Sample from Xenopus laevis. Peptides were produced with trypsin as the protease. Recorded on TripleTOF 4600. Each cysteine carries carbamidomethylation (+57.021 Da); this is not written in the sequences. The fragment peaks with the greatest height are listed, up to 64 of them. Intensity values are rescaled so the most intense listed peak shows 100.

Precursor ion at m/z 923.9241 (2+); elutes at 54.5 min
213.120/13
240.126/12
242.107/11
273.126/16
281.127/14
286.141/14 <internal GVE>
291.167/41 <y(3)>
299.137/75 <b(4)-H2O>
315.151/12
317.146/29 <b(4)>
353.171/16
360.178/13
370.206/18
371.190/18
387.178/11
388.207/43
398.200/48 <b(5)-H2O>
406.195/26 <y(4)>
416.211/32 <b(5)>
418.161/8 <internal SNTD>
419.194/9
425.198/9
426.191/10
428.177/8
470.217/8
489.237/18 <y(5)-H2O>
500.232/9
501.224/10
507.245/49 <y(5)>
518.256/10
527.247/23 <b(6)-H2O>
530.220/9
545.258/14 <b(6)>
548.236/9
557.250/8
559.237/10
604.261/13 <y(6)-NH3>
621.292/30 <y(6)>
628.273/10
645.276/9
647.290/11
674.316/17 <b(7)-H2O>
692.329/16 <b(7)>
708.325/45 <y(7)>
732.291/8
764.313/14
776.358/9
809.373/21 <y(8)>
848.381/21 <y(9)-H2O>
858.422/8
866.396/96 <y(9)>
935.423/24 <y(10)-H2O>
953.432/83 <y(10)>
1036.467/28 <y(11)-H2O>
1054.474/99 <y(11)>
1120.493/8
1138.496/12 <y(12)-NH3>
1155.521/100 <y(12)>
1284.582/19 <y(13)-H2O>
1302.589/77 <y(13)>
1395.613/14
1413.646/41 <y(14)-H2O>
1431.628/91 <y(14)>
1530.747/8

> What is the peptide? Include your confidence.
SATGVEFTTSGTSNTDSGK [99%]

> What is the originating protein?
Non-selective voltage-gated ion channel VDAC2 (vdac2, P81004), residues 34 to 52; the same sequence is also encoded elsewhere (other genes: 1).